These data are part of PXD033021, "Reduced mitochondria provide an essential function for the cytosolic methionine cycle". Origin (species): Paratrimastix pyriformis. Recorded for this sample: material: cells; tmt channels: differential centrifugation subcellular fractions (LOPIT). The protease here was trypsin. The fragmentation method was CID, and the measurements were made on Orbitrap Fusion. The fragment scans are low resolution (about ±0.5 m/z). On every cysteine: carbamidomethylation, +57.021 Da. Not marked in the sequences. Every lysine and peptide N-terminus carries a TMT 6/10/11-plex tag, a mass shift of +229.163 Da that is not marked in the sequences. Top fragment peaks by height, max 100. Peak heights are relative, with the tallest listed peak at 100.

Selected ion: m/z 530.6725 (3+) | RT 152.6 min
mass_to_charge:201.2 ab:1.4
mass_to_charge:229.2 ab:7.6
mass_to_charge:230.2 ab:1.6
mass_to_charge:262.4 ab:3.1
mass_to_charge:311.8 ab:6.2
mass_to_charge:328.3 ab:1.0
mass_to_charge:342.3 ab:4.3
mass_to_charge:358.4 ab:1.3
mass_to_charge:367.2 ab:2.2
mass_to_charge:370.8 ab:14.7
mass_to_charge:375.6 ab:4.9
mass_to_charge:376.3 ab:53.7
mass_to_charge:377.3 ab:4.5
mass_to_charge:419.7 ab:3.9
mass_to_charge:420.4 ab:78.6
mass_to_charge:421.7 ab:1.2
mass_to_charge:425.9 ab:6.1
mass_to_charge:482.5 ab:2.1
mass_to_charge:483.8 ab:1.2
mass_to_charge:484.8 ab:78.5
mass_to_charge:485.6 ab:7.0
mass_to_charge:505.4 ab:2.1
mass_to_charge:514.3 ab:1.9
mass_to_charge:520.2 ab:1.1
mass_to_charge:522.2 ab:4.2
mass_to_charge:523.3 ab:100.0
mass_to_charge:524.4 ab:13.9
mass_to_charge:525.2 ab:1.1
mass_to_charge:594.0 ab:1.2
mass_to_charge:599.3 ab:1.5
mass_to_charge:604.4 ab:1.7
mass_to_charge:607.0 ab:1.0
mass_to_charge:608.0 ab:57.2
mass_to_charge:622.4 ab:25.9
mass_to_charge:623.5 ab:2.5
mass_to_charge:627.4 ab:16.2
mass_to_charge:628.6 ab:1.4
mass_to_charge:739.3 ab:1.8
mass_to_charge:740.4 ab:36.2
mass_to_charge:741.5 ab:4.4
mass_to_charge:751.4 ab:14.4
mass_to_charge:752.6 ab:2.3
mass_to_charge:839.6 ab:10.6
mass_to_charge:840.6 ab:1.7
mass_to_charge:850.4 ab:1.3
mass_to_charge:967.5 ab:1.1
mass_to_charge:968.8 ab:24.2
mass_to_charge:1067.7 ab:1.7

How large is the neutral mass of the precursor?
1588.996 Da [(m/z − 1.00728) × 3].

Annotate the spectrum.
{"y2": 523.3, "b7 2+": 420.4, "b8 2+": 484.8, "b10 2+": 608.0, "y1": 376.3, "b6": 740.4, "y3": 622.4, "b5": 627.4, "b6 2+": 370.8, "y4": 751.4, "y2 isotope": 524.4, "b7": 839.6, "b3 2+": 229.2, "y3 2+": 311.8, "y5 2+": 425.9, "y1 isotope": 377.3, "b6 isotope": 741.5, "y2 2+": 262.4, "y3 isotope": 623.5, "y4 isotope": 752.6, "y2-H2O": 505.4, "y6 2+": 482.5, "b7 isotope": 840.6}

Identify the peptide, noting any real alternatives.
GLGGILVEVFK, probability 99%

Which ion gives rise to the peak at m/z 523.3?
Identity of m/z 523.3: y2 - the last 2 residues (FK), charge 1+.

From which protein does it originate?
Acetyl-CoA synthetase (PAPYR_1269, A0ABQ8UX06), residues 747 to 757.

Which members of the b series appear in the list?
b3, b5, b6, b7, b8 and b10.

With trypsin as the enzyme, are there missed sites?
The peptide contains none.